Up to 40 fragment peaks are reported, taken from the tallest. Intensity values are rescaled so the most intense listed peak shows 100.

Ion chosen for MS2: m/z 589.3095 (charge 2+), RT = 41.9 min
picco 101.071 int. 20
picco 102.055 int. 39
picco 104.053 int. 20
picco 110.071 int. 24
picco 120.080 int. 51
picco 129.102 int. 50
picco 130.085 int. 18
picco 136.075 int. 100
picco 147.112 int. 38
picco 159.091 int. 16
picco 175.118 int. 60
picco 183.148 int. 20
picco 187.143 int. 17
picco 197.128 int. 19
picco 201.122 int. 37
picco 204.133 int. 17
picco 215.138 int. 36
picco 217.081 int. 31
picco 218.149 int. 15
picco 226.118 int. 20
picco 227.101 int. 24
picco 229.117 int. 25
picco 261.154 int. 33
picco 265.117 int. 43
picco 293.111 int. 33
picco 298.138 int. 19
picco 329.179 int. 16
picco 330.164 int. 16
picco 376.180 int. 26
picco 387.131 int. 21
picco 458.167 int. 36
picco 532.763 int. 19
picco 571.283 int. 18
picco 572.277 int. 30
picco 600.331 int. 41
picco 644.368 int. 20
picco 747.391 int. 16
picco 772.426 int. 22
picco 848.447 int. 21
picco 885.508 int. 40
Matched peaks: 101.07 -> imm Q, 102.06 -> imm E, 120.08 -> imm F, 129.10 -> y1-H2O, 130.09 -> y1-NH3, 147.11 -> y1, 217.08 -> b2, 330.16 -> b3, 600.33 -> y5, 848.45 -> y7
Ranking: {"TDITFPQVEK": "99%"}
Molecular formula: C53H84N12O18 | Calculated monoisotopic mass: 1176.6027 Da | Explained intensity: 28% | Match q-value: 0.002 | Protein match: 60S acidic ribosomal protein P0 (LOC116299765, A0A6P8IEL0) | Measured neutral mass: 1176.604 Da | Termini: one end was not made by the enzyme

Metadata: Sample origin: Actinia fragacea. Sample conditions: extract: SDT buffer protein extract, trypsin digest. Digest: trypsin. Spectra were acquired on Q Exactive HF.